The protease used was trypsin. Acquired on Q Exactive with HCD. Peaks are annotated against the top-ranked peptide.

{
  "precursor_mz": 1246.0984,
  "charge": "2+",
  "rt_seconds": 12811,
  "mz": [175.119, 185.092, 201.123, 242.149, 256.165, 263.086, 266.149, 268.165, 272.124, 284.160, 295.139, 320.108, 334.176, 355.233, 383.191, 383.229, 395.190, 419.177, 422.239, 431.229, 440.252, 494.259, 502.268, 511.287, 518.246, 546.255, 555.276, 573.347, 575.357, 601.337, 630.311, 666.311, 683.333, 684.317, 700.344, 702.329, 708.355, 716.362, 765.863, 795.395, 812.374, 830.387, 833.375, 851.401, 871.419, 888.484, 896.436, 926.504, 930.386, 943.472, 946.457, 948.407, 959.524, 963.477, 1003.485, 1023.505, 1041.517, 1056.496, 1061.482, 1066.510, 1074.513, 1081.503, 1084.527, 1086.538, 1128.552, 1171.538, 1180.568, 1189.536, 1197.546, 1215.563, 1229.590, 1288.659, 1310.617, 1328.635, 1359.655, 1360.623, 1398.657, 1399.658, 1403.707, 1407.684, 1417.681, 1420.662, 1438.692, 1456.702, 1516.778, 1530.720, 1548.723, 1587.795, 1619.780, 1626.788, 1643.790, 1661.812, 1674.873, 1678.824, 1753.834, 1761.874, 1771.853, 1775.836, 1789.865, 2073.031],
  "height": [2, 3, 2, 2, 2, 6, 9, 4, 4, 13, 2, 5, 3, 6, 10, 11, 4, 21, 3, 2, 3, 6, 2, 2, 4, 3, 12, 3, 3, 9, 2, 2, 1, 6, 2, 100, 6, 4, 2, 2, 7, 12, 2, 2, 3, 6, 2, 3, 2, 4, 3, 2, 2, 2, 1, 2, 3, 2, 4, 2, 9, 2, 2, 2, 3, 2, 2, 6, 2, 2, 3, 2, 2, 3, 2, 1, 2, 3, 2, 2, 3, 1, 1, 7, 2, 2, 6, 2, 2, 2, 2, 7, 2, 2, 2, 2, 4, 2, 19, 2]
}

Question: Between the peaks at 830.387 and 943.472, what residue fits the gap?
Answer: The residue mass of leucine or isoleucine (L/I) is 113.084, which matches the gap of 113.085.

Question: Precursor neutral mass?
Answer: Subtract 1.00728 from the m/z and multiply the result by 2: 2490.182 Da.

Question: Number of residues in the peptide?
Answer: It contains 24 residues.

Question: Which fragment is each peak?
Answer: y2 (263.086), y3 (320.108), y4 (419.177), y5 (518.246), y7 (702.329), y8 (830.387), y9 (943.472), y10 (1074.513), y17 (1775.836), b3 (334.176), b4 (431.229), b5 (502.268), b6 (601.337), b7 (716.362), b9 (926.504), b10 (1041.517), b11 (1128.552), b12 (1229.590), b14 (1417.681), b15 (1548.723), b16 (1661.812), b17 (1789.865), b20 (2073.031), y7-H2O (684.317), y8-H2O (812.374), y10-H2O (1056.496), b8-H2O (795.395), b10-H2O (1023.505), b14-H2O (1399.658), b15-H2O (1530.720), b16-H2O (1643.790), b17-H2O (1771.853), a17 (1761.874), internal-P[Oxidation]A (185.092), internal-LQ (242.149), internal-VVG (256.165), internal-PAV (268.165), internal-VGD (272.124), internal-P[Oxidation]AV (284.160), internal-PAVD (383.191), internal-P[Oxidation]AVV (383.229), internal-P[Oxidation]AVVG (440.252), internal-P[Oxidation]AVVGD (555.276)

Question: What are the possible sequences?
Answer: GIYPAVDPLDSTSTMLQP[Oxidation]AVVGDE 99%

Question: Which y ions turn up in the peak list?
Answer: y2, y3, y4, y5, y7, y8, y9, y10 and y17.